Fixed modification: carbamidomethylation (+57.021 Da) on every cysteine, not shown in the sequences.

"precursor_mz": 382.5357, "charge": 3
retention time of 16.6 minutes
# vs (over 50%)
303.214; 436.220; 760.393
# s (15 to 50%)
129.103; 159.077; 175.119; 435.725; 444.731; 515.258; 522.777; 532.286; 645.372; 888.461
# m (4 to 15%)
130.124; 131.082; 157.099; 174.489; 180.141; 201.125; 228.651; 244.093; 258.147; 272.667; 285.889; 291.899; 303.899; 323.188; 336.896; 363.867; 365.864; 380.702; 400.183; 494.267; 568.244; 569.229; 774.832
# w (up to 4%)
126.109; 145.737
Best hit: TGVQDINDKR (confidence 99%)
Modifications: none | Chemical formula: C46H80N16O18 | Bond coverage: 8 of 9 | From protein: Tartrate-resistant acid phosphatase type 5 (ACP5, P13686) | Location: 76-85
What each peak is: 129.103 [int. GV-28], 131.082 [a(2)], 157.099 [int. GV], 159.077 [b(2)], 175.119 [y(1)], 244.093 [int. QD], 258.147 [b(3)], 303.214 [y(2)], 323.188 [y(5)^2+], 380.702 [y(6)^2+], 400.183 [int. GVQD], 435.725 [y(7)-18^2+], 436.220 [y(7)-17^2+], 444.731 [y(7)^2+], 494.267 [y(8)^2+], 515.258 [y(4)-17], 522.777 [y(9)^2+], 532.286 [y(4)], 645.372 [y(5)], 760.393 [y(6)], 888.461 [y(7)]

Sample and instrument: In terms of species, the sample is from Homo sapiens. MS2 fragmentation method: HCD.